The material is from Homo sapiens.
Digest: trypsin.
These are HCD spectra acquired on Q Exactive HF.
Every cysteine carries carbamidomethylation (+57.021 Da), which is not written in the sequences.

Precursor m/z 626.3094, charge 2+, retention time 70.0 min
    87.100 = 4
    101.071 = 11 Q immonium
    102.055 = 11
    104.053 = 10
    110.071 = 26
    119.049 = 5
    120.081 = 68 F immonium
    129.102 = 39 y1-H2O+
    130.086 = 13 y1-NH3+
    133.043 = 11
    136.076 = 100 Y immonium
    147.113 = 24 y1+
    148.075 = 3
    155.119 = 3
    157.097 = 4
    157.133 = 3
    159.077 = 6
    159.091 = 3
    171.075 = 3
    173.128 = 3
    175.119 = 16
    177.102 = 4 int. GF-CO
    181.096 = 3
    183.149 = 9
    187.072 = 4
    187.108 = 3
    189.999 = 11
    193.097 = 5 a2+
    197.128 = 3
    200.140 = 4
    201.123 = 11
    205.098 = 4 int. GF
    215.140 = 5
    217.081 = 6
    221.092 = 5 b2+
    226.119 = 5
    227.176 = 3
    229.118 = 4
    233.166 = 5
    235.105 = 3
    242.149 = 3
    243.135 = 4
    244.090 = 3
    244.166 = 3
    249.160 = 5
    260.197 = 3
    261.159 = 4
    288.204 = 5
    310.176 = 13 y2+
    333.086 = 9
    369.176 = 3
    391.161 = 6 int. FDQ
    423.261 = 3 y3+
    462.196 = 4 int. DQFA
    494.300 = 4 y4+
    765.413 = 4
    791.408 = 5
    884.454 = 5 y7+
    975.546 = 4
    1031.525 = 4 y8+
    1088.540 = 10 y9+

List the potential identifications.
YGFDQFALYK
Assignment confidence: high